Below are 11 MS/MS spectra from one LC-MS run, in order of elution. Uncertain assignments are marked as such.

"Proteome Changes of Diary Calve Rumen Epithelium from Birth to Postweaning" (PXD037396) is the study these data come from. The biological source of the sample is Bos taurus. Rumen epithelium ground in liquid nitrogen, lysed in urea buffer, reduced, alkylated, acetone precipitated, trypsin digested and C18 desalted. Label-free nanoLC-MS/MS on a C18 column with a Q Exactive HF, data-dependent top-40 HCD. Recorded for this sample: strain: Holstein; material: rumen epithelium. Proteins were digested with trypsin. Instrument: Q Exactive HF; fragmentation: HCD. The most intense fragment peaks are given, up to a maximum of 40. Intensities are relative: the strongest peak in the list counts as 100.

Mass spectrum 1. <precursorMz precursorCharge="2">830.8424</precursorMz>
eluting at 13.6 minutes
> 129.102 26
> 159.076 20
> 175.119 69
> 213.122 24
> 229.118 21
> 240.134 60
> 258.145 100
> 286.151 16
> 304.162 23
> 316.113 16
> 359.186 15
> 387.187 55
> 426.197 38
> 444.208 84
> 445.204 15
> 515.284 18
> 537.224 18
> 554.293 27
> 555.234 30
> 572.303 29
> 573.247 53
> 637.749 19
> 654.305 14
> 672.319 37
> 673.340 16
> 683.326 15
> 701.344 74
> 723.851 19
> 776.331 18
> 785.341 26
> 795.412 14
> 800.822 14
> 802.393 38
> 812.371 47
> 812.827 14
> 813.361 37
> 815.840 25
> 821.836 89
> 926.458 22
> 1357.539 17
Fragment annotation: y1 = 175.12, y2 = 304.16, y10²⁺ = 637.75, b2 = 159.08, b3 = 258.15, b4 = 387.19, b5 = 515.28, b6 = 572.30, y2-H2O = 286.15, y6-NH3 = 776.33, b3-H2O = 240.13, b6-H2O = 554.29, parent-H2O²⁺ = 821.84, internal VE = 229.12
Top hit: SAVEKGEELSC(+57.02)EER plus a calcium ion in place of two protons (+37.947 Da), site not determined, 0.90
Protein's organism: Bos taurus
Observed mass: 1659.670 Da

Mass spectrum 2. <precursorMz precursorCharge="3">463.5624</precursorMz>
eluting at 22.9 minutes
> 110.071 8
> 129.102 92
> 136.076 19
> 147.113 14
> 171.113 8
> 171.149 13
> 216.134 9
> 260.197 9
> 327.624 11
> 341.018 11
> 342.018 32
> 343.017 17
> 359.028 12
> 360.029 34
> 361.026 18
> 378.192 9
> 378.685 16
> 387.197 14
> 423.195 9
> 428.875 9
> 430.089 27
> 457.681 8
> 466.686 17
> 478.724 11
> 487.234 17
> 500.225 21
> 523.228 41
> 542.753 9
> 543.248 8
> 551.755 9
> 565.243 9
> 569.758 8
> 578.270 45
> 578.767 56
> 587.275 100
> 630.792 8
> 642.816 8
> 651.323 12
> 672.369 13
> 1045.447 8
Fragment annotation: y1 = 147.11, y2 = 260.20, y8²⁺ = 487.23, y9²⁺ = 551.76, y10²⁺ = 587.28, y11²⁺ = 651.32, b2 = 216.13, b6²⁺ = 327.62, b10²⁺ = 565.24, y1-H2O = 129.10, y8-NH3²⁺ = 478.72, y9-H2O²⁺ = 542.75, y9-NH3²⁺ = 543.25, y10-H2O²⁺ = 578.27, y10-NH3²⁺ = 578.77, y11-NH3²⁺ = 642.82, immonium Y = 136.08
Top hit: SKAEAEALYQIK, carrying a calcium ion in place of two protons (+37.947 Da) at an undetermined site, 0.90
Protein's organism: Bos taurus
Observed mass: 1387.665 Da

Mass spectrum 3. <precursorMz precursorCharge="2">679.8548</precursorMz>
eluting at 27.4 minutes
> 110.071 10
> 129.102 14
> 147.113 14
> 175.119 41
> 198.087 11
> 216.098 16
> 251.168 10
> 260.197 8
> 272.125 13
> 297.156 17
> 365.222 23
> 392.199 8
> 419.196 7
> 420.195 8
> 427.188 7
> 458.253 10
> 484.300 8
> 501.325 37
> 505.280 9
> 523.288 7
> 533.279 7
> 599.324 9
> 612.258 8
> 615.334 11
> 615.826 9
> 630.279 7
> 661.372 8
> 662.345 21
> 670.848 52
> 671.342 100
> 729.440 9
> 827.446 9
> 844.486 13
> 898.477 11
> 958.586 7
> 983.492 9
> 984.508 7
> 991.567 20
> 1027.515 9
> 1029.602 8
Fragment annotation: y1 = 175.12, y4 = 501.33, y6 = 729.44, y6²⁺ = 365.22, y8²⁺ = 458.25, y11²⁺ = 615.83, b2 = 216.10, b6 = 630.28, y4-NH3 = 484.30, y5-NH3 = 599.32, y7-NH3 = 827.45, y8-NH3 = 898.48, y9-NH3 = 1027.52, b2-H2O = 198.09, b3-H2O = 297.16, b4-NH3 = 427.19, b6-H2O = 612.26, parent-H2O²⁺ = 670.85, parent-NH3²⁺ = 671.34
Top hit: QSVEADIN(+0.98)GLRR, 0.90
Modified residues: deamidation on N8
Chemical formula: C55H95N19O21
Observed mass: 1357.695 Da

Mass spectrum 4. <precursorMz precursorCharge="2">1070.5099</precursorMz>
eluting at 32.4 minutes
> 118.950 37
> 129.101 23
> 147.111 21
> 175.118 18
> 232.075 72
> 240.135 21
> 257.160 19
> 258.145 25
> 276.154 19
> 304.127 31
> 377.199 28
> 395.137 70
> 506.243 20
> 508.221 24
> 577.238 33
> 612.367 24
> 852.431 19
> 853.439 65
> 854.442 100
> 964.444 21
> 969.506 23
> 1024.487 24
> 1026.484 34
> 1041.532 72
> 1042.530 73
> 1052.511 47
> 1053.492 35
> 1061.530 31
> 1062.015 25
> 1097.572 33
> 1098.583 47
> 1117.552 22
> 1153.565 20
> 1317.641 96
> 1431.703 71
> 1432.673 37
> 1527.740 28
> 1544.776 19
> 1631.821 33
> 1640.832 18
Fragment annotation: y1 = 147.11, y2 = 276.15, y3 = 377.20, y4 = 506.24, y8 = 964.44, y11 = 1317.64, y12 = 1431.70, y13 = 1544.78, y14 = 1631.82, b2 = 232.08, b3 = 395.14, b4 = 508.22, y1-H2O = 129.10, y2-H2O = 258.15, y13-NH3 = 1527.74, b5-H2O = 577.24
Top hit: AC(+57.02)YLSINPQKDETLETEK as its M+1 isotope, 0.85
Modified residues: carbamidomethylation on C2
Chemical formula: C91H147N23O34S
Protein's organism: Bos taurus
Observed mass: 2139.005 Da (M+1 peak)

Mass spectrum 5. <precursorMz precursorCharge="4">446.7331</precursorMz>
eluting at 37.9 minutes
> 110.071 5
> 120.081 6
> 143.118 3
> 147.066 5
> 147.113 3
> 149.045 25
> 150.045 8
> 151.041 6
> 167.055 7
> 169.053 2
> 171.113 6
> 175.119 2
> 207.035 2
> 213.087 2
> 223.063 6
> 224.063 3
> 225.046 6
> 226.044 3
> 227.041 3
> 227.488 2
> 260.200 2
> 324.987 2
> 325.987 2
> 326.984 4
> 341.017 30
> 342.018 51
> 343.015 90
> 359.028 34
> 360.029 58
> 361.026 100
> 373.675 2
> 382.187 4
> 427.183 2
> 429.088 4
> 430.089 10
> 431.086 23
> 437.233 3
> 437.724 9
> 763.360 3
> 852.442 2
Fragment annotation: y1 = 147.11, y2 = 260.20, y7 = 852.44, b2 = 171.11, a2 = 143.12, immonium H = 110.07
Top hit: VAVPDVDVHGPDWHLK, 0.30
Observed mass: 1782.903 Da

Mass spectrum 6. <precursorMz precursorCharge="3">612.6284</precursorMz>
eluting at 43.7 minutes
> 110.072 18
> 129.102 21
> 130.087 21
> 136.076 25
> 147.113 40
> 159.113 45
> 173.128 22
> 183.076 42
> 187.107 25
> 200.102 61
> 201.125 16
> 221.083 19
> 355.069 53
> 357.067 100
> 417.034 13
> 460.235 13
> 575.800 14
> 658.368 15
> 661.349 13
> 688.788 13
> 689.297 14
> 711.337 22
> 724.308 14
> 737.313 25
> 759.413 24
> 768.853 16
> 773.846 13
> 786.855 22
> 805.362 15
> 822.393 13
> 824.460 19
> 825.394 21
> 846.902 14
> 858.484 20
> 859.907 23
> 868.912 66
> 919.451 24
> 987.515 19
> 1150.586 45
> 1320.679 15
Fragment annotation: y1 = 147.11, y12²⁺ = 711.34, y13²⁺ = 768.85, y14²⁺ = 825.39, y15²⁺ = 868.91, b2 = 187.11, b12²⁺ = 688.79, y1-H2O = 129.10, y1-NH3 = 130.09, y15-H2O²⁺ = 859.91, b14-H2O²⁺ = 786.86, a2 = 159.11, immonium H = 110.07
Top hit: VSLDVNHFAPEELTVK plus a calcium ion in place of two protons (+37.947 Da), site not determined, 0.40
Observed mass: 1834.863 Da

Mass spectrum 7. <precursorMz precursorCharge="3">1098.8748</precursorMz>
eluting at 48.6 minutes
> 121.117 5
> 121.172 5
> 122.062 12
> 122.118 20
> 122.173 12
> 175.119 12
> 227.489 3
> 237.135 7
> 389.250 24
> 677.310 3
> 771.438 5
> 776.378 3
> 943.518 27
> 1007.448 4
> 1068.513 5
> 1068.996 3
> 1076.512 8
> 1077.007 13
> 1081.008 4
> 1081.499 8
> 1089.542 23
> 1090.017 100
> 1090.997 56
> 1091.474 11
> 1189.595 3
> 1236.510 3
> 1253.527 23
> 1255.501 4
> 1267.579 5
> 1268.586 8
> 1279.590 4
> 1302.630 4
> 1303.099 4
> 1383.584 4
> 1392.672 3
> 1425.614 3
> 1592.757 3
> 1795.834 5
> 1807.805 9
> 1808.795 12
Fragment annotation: y1 = 175.12, y24²⁺ = 1392.67, b22²⁺ = 1267.58
Top hit: HYIPTDAEGRYFIDRDGAHFGDVLNFLR, 0.25
Observed mass: 3293.603 Da

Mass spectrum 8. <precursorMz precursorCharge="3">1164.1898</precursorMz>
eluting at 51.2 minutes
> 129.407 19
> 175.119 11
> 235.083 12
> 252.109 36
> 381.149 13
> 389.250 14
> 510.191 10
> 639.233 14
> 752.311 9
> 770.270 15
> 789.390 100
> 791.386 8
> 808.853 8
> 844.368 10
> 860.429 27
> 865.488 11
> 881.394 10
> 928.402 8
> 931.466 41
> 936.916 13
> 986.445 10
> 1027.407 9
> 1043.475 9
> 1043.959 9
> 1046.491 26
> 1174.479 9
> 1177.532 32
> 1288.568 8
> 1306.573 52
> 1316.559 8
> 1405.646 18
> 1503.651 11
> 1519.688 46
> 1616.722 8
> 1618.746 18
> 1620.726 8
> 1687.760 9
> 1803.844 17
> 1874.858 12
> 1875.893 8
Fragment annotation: y1 = 175.12, y3 = 389.25, y11 = 1177.53, y12 = 1306.57, y13 = 1405.65, y14 = 1519.69, y15 = 1618.75, y17 = 1803.84, y18 = 1874.86, b2 = 252.11, b3 = 381.15, b4 = 510.19, b5 = 639.23, b6 = 770.27, b8 = 1027.41, b9 = 1174.48, b12²⁺ = 752.31, b13 = 1616.72, b13²⁺ = 808.85, b14 = 1687.76, b14²⁺ = 844.37, b16²⁺ = 936.92, b17²⁺ = 986.45, b18²⁺ = 1043.48, b22²⁺ = 1288.57, b2-NH3 = 235.08, b16-NH3²⁺ = 928.40
Top hit: NHEEEMKEFSNQLAGQVNVEM(+15.99)DAAP(+15.99)GVDLTR, 0.65
Observed mass: 3489.548 Da

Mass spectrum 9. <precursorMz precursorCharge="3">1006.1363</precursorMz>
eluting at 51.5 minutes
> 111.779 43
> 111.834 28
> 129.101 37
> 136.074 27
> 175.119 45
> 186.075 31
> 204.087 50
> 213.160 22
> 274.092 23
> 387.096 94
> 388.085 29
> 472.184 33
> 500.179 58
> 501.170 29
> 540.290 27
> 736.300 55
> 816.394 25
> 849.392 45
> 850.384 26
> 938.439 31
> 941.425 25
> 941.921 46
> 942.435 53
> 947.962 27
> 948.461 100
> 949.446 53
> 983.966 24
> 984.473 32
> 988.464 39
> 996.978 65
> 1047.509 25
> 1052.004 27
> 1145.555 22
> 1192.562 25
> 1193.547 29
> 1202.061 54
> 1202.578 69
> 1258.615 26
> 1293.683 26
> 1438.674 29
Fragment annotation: y1 = 175.12, y6 = 736.30, y7 = 849.39, y8 = 948.46, y9 = 1047.51, b2 = 213.16, y17-H2O²⁺ = 938.44, immonium Y = 136.07
Top hit: VLYAAELSQM(+15.99)QTQVSDTSVVLSMDNNR as its M+1 isotope, 0.15; VLYAAELSQM(+15.99)QTQ(+0.98)VSDTSVVLSMDNNR, 0.15; VLYAAELSQM(+15.99)Q(+0.98)TQVSDTSVVLSMDNNR, 0.10; VLYAAELSQ(+0.98)M(+15.99)QTQVSDTSVVLSMDNNR, 0.10
Observed mass: 3015.387 Da (M+1 peak)

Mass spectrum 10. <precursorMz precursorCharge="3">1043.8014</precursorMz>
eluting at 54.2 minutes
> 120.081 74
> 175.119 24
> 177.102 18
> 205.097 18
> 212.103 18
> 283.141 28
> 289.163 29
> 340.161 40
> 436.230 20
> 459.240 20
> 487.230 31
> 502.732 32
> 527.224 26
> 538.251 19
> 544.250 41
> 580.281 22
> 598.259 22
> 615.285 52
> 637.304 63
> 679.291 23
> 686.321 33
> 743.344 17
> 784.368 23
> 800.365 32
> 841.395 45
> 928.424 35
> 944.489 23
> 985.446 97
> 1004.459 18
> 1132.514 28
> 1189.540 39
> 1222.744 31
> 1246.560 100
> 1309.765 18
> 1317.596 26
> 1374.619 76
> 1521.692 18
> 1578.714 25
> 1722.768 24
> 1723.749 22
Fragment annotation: y1 = 175.12, y3 = 289.16, y4 = 436.23, y6 = 580.28, y7 = 637.30, y8 = 784.37, y9 = 841.40, y10 = 928.42, y11 = 985.45, y12 = 1132.51, y13 = 1189.54, y14 = 1246.56, y15 = 1317.60, y16 = 1374.62, y17 = 1521.69, y18 = 1578.71, y20 = 1722.77, b2 = 212.10, b3 = 283.14, b4 = 340.16, b5 = 487.23, b6 = 544.25, b7 = 615.29, b8 = 686.32, b9 = 743.34, b10 = 800.37, b12 = 1004.46, y16-NH3²⁺ = 679.29, b6-NH3 = 527.22, b7-NH3 = 598.26, internal GF-CO = 177.10, internal GF = 205.10, immonium F = 120.08
Top hit: (+26.02)-QGAGFGAAGGFGAAGGFGSGFGAGGFGSGFGGSFGGR, 0.90
Modified residues: an acetaldehyde adduct on the N-terminus
Protein's organism: Bos taurus
Observed mass: 3128.382 Da

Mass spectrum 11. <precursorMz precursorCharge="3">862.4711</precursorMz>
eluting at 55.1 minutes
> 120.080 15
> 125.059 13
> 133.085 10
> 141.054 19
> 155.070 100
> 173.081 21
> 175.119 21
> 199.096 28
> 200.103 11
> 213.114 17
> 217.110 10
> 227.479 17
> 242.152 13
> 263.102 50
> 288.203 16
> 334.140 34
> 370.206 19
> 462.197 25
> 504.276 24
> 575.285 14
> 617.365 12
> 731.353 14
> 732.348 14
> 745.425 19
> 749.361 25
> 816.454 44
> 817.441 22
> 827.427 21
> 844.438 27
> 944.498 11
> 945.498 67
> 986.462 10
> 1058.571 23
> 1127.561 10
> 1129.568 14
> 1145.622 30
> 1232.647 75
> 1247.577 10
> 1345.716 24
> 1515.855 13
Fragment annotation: y1 = 175.12, y2 = 288.20, y4 = 504.28, y5 = 617.37, y6 = 745.43, y7 = 816.45, y8 = 945.50, y9 = 1058.57, y10 = 1145.62, y11 = 1232.65, y12 = 1345.72, y14 = 1515.86, internal QLQ = 370.21
Top hit: (+26.02)-YAAQLQQIQGLISSIEAQLSELR, 0.35
Observed mass: 2584.391 Da